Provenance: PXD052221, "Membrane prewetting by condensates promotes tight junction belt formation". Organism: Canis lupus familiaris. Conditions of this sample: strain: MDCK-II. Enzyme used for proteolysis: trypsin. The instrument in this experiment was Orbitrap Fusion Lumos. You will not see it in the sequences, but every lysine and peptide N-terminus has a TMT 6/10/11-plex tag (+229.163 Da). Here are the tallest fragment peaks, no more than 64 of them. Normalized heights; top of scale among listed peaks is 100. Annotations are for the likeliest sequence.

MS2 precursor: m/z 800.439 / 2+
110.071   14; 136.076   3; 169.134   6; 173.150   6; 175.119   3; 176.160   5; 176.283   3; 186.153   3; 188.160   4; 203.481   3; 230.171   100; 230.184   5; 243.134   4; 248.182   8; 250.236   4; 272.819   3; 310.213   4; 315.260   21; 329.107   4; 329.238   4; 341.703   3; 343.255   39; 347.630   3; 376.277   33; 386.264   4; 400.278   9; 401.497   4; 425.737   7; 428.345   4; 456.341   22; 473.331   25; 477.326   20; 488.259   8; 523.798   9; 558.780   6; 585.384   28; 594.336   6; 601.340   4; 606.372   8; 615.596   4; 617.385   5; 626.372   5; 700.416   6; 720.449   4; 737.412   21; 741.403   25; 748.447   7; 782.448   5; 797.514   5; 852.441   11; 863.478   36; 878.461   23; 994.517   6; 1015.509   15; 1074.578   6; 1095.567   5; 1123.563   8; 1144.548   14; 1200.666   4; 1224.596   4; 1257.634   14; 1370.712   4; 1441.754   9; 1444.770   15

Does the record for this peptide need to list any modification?
Negative.

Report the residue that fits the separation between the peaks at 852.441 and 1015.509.
gap=163.068; residue=tyrosine (Y); residue mass=163.063

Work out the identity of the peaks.
136.076 is imm. Y, 230.171 is cleaved tag, 243.134 is int LE, 315.260 is a1, 343.255 is b1, 376.277 is y1, 428.345 is a2, 456.341 is b2, 477.326 is y2, 585.384 is b3, 606.372 is y3, 720.449 is a4, 737.412 is y4, 748.447 is b4, 852.441 is y5, 863.478 is b5, 994.517 is b6, 1015.509 is y6, 1095.567 is a7, 1123.563 is b7, 1144.548 is y7, 1224.596 is b8, 1257.634 is y8

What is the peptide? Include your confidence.
#1 LLEYDMETK | confident

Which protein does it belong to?
Adipocyte plasma membrane-associated protein (APMAP, A0A8I3QPI6), residues 260 to 268.

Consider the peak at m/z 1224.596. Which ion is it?
What appears at m/z 1224.596 is b8, namely the first 8 residues (LLEYDMET), charge 1+.